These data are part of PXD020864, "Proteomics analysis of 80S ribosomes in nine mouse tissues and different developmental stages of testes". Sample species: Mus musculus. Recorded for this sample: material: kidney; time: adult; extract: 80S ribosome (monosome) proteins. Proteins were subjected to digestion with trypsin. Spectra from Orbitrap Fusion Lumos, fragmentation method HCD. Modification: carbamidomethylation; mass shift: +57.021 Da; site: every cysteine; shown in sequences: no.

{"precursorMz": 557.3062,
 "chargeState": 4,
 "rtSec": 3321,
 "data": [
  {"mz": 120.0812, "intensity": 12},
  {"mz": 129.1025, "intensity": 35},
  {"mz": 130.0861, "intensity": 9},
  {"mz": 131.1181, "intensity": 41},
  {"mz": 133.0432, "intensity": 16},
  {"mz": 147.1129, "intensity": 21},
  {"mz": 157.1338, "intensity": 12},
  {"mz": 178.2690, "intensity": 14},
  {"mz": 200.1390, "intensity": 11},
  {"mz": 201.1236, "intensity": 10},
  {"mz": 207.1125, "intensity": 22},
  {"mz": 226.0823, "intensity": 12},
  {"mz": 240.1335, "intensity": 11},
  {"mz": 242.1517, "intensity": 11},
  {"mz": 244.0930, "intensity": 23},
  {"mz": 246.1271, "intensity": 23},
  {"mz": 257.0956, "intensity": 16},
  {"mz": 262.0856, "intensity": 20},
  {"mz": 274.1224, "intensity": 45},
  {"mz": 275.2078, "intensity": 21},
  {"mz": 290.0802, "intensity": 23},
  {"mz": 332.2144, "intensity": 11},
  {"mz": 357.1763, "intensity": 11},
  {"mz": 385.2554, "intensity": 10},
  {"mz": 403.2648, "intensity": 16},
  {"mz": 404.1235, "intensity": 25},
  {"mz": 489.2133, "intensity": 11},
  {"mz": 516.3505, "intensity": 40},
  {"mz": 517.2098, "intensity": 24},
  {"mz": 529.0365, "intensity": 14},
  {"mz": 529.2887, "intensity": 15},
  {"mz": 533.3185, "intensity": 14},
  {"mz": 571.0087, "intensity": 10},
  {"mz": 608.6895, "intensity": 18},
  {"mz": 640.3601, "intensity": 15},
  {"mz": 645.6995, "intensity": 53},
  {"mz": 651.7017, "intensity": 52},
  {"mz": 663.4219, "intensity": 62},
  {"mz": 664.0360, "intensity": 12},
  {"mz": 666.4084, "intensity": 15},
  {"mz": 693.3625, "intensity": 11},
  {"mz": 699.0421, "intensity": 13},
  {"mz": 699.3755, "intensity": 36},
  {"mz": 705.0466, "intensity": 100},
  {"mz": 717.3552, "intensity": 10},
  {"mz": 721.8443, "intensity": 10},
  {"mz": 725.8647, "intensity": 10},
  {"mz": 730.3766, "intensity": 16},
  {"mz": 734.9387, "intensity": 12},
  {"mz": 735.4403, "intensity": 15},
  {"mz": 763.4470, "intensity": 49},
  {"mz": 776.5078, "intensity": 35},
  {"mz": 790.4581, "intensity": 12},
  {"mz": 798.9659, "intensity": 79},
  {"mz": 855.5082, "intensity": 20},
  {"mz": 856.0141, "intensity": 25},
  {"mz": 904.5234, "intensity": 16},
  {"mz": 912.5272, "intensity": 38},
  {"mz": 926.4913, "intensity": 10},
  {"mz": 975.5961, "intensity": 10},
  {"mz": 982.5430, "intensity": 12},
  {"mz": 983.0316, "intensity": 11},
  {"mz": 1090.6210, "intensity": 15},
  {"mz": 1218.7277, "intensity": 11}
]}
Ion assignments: 120.0812 [imm(F)]; 129.1025 [y1-H2O]; 130.0861 [y1-NH3]; 133.0432 [imm(C(cam))]; 147.1129 [y1]; 226.0823 [EN-H2O internal]; 242.1517 [QL internal]; 244.0930 [EN internal]; 246.1271 [a2]; 262.0856 [CE-CO internal]; 274.1224 [b2]; 275.2078 [y2]; 290.0802 [CE internal]; 332.2144 [y5++]; 357.1763 [ENI internal]; 385.2554 [y3-H2O]; 403.2648 [y3]; 404.1235 [CEN internal]; 489.2133 [a4]; 516.3505 [y4]; 517.2098 [b4]; 529.0365 [y18++++]; 529.2887 [y18++++ iso1]; 608.6895 [y16+++]; 651.7017 [y17+++]; 663.4219 [y5]; 666.4084 [y11++]; 705.0466 [y18+++]; 717.3552 [b13-NH3++]; 725.8647 [b13++]; 734.9387 [y12++]; 735.4403 [y12++ iso1]; 763.4470 [y13++]; 776.5078 [y6]; 790.4581 [y14-NH3++]; 798.9659 [y14++]; 855.5082 [y15++]; 856.0141 [y15++ iso1]; 912.5272 [y16++]; 975.5961 [y8]; 1090.6210 [y9]; 1218.7277 [y10]
Assignment: LCENIAGHLKDAQLFIQKK, 99%
Modifications: only the fixed ones; Formula: C99H164N28O28S; Calculated mass: 2225.1991 Da; Matched intensity: 73%; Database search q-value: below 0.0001; Measured neutral mass: 2225.196 Da; Residues the ladder does not order: A12-Q13